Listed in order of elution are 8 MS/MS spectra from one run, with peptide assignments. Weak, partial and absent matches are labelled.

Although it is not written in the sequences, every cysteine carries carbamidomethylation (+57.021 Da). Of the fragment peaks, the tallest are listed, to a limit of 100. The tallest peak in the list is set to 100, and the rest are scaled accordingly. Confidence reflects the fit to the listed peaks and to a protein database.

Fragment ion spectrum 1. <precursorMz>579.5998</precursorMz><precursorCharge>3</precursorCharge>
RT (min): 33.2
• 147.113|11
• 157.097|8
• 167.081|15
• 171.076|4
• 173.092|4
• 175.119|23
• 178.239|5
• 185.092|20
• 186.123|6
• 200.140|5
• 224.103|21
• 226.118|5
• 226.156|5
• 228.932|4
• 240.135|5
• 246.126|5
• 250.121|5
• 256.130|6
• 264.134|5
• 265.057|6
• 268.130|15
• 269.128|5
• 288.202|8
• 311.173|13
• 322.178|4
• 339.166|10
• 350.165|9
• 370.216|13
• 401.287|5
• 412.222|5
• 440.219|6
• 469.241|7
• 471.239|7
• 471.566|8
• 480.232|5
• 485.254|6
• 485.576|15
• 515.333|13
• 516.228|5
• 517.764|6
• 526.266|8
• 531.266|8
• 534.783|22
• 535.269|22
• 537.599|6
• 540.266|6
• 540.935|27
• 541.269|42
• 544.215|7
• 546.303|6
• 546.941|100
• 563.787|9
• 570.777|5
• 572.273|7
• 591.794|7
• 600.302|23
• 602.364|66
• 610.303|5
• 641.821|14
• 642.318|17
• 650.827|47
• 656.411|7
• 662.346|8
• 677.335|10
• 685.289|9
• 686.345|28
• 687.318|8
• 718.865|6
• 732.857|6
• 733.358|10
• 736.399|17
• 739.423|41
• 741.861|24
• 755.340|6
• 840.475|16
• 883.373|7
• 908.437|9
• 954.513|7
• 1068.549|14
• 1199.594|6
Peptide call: S[+79.9663]PTATMNNTHSNILR
Confidence: fairly confident
Mods: phosphorylation on S1 | Calculated monoisotopic mass: 1735.7713 Da | Backbone bonds with an ion: 13 of 14 | Residues the ladder does not order: S1-P2
Fragment matches: 167.081 = b2-H3PO4+; 173.092 = int TA; 175.119 = y1+; 265.057 = b2+; 268.130 = b3-H3PO4+; 288.202 = y2+; 339.166 = b4-H3PO4+; 370.216 = y6++; 401.287 = y3+; 412.222 = y7-NH3++; 440.219 = b5-H3PO4+; 469.241 = y8-NH3++; 515.333 = y4+; 526.266 = y9-NH3++; 534.783 = y9++; 546.941 = precursor-H3PO4+++; 591.794 = y10-NH3++; 600.302 = y10++; 602.364 = y5+; 641.821 = y11-H2O++; 642.318 = y11-NH3++; 650.827 = y11++; 677.335 = y12-H2O++; 685.289 = b7-H3PO4+; 686.345 = y12++; 732.857 = b14-H3PO4++; 733.358 = b14-H3PO4++ iso1; 739.423 = y6+; 840.475 = y7+; 954.513 = y8+; 1068.549 = y9+; 1199.594 = y10+

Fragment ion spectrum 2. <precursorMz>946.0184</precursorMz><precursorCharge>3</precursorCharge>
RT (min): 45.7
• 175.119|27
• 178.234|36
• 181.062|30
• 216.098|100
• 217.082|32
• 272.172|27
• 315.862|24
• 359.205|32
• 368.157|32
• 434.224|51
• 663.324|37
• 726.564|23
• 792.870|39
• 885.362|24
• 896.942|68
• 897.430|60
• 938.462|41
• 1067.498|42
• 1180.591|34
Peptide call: SQS[+79.9663]EEQS[+79.9663]EAS[+79.9663]SEHLEQFTQSAEK
Confidence: doubtful
Not ruled out: SQS[+79.9663]EEQS[+79.9663]EASS[+79.9663]EHLEQFTQSAEK (doubtful); SQS[+79.9663]EEQSEAS[+79.9663]S[+79.9663]EHLEQFTQSAEK (doubtful); SQSEEQS[+79.9663]EAS[+79.9663]S[+79.9663]EHLEQFTQSAEK (doubtful)
Positional isomers that this scan does not fully resolve.
Fragment matches (first sequence): 216.098 = b2+; 217.082 = int SE; 434.224 = y4+; 663.324 = y6+; 938.462 = y8+; 1067.498 = y9+; 1180.591 = y10+

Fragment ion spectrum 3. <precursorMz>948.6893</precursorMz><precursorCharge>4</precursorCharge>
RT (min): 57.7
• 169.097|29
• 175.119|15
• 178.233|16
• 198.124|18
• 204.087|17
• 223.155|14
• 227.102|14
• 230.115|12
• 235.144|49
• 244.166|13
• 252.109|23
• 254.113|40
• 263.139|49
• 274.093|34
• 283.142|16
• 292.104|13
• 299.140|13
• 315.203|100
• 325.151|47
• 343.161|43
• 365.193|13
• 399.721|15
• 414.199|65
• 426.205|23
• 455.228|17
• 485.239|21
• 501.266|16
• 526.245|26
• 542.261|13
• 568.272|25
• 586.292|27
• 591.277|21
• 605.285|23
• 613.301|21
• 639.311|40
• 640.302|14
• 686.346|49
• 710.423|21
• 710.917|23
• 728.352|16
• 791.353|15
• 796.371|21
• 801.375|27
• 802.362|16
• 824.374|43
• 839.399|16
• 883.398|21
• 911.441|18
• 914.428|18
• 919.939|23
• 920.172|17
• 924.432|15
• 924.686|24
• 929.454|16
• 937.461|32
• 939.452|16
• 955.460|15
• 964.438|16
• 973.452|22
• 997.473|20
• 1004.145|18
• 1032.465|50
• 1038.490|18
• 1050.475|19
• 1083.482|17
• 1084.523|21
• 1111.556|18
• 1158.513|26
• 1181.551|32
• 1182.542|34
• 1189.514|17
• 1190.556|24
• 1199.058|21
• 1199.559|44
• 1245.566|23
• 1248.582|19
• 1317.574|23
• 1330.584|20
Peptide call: VYYFNHITNASQWERPS[+79.9663]GGSTVGGSSKN[+0.9840]GQGEPAK
Confidence: leaning
Fragment matches: 235.144 = a2+; 263.139 = b2+; 315.203 = y3+; 365.193 = int NHI; 426.205 = b3+; 501.266 = y5+; 568.272 = b9-NH3++; 686.346 = y7+; 801.375 = y8+; 824.374 = b6+; 929.454 = y9+; 937.461 = b7+; 955.460 = b15++; 1038.490 = b8+; 1199.559 = y13-H2O+

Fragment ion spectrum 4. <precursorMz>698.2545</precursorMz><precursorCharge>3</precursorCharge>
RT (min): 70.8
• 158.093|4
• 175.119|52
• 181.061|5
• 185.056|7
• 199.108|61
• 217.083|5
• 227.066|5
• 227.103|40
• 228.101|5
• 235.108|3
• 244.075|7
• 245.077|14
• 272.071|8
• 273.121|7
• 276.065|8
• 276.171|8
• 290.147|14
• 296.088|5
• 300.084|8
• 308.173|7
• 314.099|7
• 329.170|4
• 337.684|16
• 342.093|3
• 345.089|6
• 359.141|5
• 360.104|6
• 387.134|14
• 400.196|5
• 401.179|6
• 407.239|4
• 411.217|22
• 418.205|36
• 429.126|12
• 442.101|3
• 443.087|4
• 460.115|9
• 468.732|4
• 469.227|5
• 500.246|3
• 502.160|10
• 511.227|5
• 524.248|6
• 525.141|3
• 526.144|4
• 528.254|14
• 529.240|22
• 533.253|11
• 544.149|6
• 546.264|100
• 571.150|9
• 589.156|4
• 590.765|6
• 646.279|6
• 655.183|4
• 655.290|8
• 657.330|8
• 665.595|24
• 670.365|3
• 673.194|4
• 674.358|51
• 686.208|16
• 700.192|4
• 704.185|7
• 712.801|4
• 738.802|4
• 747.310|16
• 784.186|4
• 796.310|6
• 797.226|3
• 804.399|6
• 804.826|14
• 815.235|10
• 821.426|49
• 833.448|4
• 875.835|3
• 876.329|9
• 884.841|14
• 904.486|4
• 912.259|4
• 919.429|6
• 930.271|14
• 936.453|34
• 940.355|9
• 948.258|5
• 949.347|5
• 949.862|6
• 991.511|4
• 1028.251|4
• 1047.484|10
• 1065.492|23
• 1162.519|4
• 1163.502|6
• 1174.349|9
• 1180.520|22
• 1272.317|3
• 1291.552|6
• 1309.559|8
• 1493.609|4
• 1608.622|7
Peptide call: PECDS[+79.9663]DEDEDFKQQDR
Confidence: confident
Mods: phosphorylation on S5 | Calculated monoisotopic mass: 2091.7365 Da | Backbone bonds with an ion: 14 of 15 | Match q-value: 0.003 | Residues the ladder does not order: P1-E2
Fragment matches: 158.093 = y1-NH3+; 175.119 = y1+; 199.108 = a2+; 217.083 = int DE-CO; 227.066 = int DE-H2O; 227.103 = b2+; 245.077 = int DE; 273.121 = y2-NH3+; 276.065 = int CD; 276.171 = int FK; 290.147 = y2+; 329.170 = y5-NH3++; 337.684 = y5++; 342.093 = int DED-H2O; 359.141 = a3+; 360.104 = int DED; 387.134 = b3+; 400.196 = y3-H2O+; 401.179 = y3-NH3+; 411.217 = y6++; 418.205 = y3+; 468.732 = y7++; 500.246 = int KQQD; 502.160 = b4+; 524.248 = y8-H2O++; 528.254 = y4-H2O+; 529.240 = y4-NH3+; 533.253 = y8++; 546.264 = y4+; 590.765 = y9++; 646.279 = y10-H2O++; 655.290 = y10++; 657.330 = y5-NH3+; 665.595 = precursor-H3PO4+++; 674.358 = y5+; 686.208 = b6-H3PO4+; 712.801 = y11++; 747.310 = y12-H3PO4++; 784.186 = b6+; 804.399 = y6-NH3+; 804.826 = y13-H3PO4++; 821.426 = y6+; 884.841 = y14-H3PO4++; 919.429 = y7-NH3+; 930.271 = b8-H3PO4+; 936.453 = y7+; 1028.251 = b8+; 1047.484 = y8-H2O+; 1065.492 = y8+; 1162.519 = y9-H2O+; 1163.502 = y9-NH3+; 1174.349 = b10-H3PO4+; 1180.520 = y9+; 1272.317 = b10+; 1291.552 = y10-H2O+; 1309.559 = y10+; 1493.609 = y12-H3PO4+

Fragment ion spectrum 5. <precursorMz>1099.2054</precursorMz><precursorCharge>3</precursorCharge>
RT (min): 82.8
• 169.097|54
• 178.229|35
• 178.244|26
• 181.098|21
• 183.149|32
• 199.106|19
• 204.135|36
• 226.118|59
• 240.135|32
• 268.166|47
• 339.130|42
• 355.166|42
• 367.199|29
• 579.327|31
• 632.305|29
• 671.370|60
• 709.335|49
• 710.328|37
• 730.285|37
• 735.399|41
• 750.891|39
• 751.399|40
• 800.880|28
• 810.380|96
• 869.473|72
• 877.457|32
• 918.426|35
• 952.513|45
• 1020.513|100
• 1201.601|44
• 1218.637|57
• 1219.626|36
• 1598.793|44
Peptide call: GDLSQHATPLPTPAVLPGDS[+79.9663]PIT[+79.9663]PTPEQIGK picked at isotope +1
Confidence: doubtful
Not ruled out: GDLSQHATPLPT[+79.9663]PAVLPGDSPIT[+79.9663]PTPEQIGK picked at isotope +1 (doubtful)
Positional isomers that this scan does not fully resolve.
Fragment matches (first sequence): 204.135 = y2+; 268.166 = int PAV; 355.166 = b7++; 367.199 = int PTPA; 671.370 = y6+; 709.335 = b7+; 810.380 = b8+; 869.473 = y8+; 952.513 = y9-H3PO4+; 1020.513 = b10+; 1201.601 = b12-NH3+

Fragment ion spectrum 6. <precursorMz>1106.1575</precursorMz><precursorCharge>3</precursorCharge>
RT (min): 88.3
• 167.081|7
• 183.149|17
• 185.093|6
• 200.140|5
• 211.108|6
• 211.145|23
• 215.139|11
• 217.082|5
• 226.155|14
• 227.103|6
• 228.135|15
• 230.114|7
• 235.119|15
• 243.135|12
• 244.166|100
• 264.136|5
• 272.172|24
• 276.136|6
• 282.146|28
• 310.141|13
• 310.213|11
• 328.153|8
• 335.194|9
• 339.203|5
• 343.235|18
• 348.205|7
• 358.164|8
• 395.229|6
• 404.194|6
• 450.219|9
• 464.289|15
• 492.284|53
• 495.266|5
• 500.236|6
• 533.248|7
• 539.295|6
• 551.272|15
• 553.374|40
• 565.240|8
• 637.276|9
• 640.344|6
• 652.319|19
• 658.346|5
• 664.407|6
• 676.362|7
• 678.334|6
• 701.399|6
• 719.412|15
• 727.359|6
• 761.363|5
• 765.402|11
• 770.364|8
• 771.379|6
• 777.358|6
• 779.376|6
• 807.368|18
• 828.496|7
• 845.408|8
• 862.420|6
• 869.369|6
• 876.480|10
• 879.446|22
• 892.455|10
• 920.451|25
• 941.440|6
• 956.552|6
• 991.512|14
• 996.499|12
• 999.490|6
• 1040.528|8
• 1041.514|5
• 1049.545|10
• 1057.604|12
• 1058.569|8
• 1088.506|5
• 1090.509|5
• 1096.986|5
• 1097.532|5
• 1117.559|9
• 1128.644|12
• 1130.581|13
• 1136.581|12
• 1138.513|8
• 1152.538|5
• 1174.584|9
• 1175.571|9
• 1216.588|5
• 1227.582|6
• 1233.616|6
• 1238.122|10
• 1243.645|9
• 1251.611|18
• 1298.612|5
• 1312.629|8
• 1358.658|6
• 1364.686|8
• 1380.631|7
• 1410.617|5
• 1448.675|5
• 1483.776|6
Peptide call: VQPPSPLPSS[+79.9663]IDSNS[+79.9663]S[+79.9663]PEEATQFQPIVPK
Confidence: doubtful
Not ruled out: VQPPSPLPS[+79.9663]SIDSNS[+79.9663]S[+79.9663]PEEATQFQPIVPK (doubtful); VQPPSPLPSS[+79.9663]IDS[+79.9663]NSS[+79.9663]PEEATQFQPIVPK (doubtful); VQPPSPLPS[+79.9663]SIDS[+79.9663]NSS[+79.9663]PEEATQFQPIVPK (doubtful)
Positional isomers that this scan does not fully resolve.
Fragment matches (first sequence): 200.140 = a2+; 211.108 = b2-NH3+; 226.155 = y2-H2O+; 228.135 = b2+; 244.166 = y2+; 264.136 = int PPS-H2O; 282.146 = int PPS; 310.213 = int PIV; 339.203 = int QPI; 343.235 = y3+; 395.229 = int PSPL; 404.194 = int QFQ; 492.284 = int PPSPL; 553.374 = y5+; 664.407 = y6-NH3+; 701.399 = b7-H2O+; 719.412 = b7+; 828.496 = y7+; 956.552 = y8+; 1057.604 = y9+; 1128.644 = y10+; 1298.612 = b12+; 1483.776 = y13+

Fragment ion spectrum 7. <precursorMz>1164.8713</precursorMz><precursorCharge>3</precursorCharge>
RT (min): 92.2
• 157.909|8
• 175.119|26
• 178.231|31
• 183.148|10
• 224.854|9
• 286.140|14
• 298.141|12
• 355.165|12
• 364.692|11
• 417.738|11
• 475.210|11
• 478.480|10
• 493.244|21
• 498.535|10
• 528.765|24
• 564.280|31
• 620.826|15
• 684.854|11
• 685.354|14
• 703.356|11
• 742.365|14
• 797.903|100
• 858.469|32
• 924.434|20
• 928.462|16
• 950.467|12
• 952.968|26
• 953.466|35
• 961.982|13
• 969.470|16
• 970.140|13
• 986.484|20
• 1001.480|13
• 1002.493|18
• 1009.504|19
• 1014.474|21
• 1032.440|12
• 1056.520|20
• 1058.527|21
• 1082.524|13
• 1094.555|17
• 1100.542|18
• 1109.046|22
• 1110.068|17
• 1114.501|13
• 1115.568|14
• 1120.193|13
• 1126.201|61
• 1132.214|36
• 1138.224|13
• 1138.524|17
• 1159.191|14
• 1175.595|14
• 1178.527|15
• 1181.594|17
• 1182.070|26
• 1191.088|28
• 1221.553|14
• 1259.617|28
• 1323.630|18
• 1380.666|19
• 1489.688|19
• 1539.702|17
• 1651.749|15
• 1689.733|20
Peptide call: DSLGDFIEHYAQLGPSS[+79.9663]PEQLAAGAEEGGGPRR picked at isotope +1
Confidence: leaning
Not ruled out: DSLGDFIEHYAQLGPS[+79.9663]SPEQLAAGAEEGGGPRR picked at isotope +1 (doubtful)
Positional isomers that this scan does not fully resolve.
Fragment matches (first sequence): 175.119 = y1+; 286.140 = int LGD; 298.141 = b3-H2O+; 355.165 = b4-H2O+; 364.692 = y7++; 493.244 = y10++; 528.765 = y11++; 564.280 = y12++; 620.826 = y13++; 684.854 = y14++; 685.354 = y14++ iso1; 797.903 = y16++; 928.462 = y9+; 952.968 = y20-H3PO4++; 953.466 = y20-H3PO4++ iso1; 1009.504 = y21-H3PO4++; 1056.520 = y11+; 1109.046 = y23-H3PO4++; 1126.201 = y32+++; 1323.630 = y26-H3PO4++; 1489.688 = b13+

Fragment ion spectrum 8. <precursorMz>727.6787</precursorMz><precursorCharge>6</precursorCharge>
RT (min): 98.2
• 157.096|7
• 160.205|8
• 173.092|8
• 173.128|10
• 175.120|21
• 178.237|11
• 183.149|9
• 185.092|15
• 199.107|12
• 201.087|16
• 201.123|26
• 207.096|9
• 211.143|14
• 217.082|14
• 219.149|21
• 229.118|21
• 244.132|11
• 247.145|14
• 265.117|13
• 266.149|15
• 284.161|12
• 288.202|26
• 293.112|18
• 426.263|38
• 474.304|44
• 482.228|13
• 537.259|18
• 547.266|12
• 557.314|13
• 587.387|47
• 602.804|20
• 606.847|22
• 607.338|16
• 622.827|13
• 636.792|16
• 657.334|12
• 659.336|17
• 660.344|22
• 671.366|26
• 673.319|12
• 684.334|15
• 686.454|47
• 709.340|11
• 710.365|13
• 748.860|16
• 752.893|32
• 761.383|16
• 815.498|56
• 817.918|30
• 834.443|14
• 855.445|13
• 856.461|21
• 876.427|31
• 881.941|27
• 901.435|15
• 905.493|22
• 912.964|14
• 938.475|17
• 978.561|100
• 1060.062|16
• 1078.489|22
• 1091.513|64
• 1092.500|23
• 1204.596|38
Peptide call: LPPIHQFS[+79.9663]IESDTDLS[+79.9663]ETAELIEEYEVFDPTRPRPK picked at isotope +2
Confidence: doubtful
Not ruled out: LPPIHQFS[+79.9663]IES[+79.9663]DTDLSETAELIEEYEVFDPTRPRPK picked at isotope +2 (doubtful); LPPIHQFS[+79.9663]IESDT[+79.9663]DLSETAELIEEYEVFDPTRPRPK picked at isotope +2 (doubtful); LPPIHQFS[+79.9663]IESDTDLSET[+79.9663]AELIEEYEVFDPTRPRPK picked at isotope +2 (doubtful)
Positional isomers that this scan does not fully resolve.
Fragment matches (first sequence): 183.149 = a2+; 211.143 = b2+; 426.263 = y7++; 557.314 = y9++; 606.847 = y10++; 671.366 = y11++; 752.893 = y12++; 881.941 = y14++; 938.475 = y15++

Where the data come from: Species of origin: Mus musculus. Peptides were produced with trypsin as the protease. These are HCD spectra acquired on Orbitrap Fusion Lumos.